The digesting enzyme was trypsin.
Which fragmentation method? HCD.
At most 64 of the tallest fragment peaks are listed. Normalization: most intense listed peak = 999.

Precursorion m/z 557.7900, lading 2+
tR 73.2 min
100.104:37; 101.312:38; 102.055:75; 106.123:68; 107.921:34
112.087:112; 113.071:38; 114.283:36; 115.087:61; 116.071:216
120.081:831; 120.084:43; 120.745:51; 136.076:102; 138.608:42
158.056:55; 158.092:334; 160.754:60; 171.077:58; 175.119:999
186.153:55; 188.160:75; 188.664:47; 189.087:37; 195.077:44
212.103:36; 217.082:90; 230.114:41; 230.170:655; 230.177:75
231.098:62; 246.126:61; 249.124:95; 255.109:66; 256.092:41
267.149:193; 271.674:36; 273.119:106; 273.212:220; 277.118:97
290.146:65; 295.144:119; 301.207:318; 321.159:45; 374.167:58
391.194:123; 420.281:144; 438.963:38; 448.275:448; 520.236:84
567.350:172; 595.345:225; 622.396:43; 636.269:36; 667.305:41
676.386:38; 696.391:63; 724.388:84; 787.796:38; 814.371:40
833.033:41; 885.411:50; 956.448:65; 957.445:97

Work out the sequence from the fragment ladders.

For the precursor at m/z 557.7900 in charge state 2+, the neutral mass is 1113.565 Da.

y series | from C-terminus | start H2O + H+ (19.018):
y1 175.119: +156.101 = R
y2 290.146: +115.027 = D
y3 391.194: +101.048 = T
y4 520.236: +129.042 = E
y5 667.305: +147.069 = F
y6 814.371: +147.066 = F
From the last y ion to the whole peptide (MH+): 300.20 = A with the terminal +229.16

Beginning at a proton (1.007), read the b ions from the N-terminus:
b1 301.207: +300.200 = A with the terminal +229.16
b2 448.275: +147.068 = F
b3 595.345: +147.070 = F
b4 724.388: +129.043 = E
Beyond the last b ion, up to the whole peptide (MH+, less water): 372.17 = a mass that would fit W + W

Peptide match [TMT6plex]-AFFETDR; calc. mass 1113.566 Da.

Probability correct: 0.98
What each peak is: 102.055 = E immonium, 112.087 = R-17 immonium, 120.081 = F immonium, 158.092 = y1-17, 175.119 = y1, 189.087 = int TD-28, 217.082 = int TD, 230.170 = whole tag, 231.098 = int ET, 249.124 = int FE-28, 267.149 = int FF-28, 273.119 = y2-17, 273.212 = a1, 277.118 = int FE, 290.146 = y2, 295.144 = int FF, 301.207 = b1, 374.167 = y3-17, 391.194 = y3, 420.281 = a2, 448.275 = b2, 520.236 = y4, 567.350 = a3, 595.345 = b3, 667.305 = y5, 696.391 = a4, 724.388 = b4, 814.371 = y6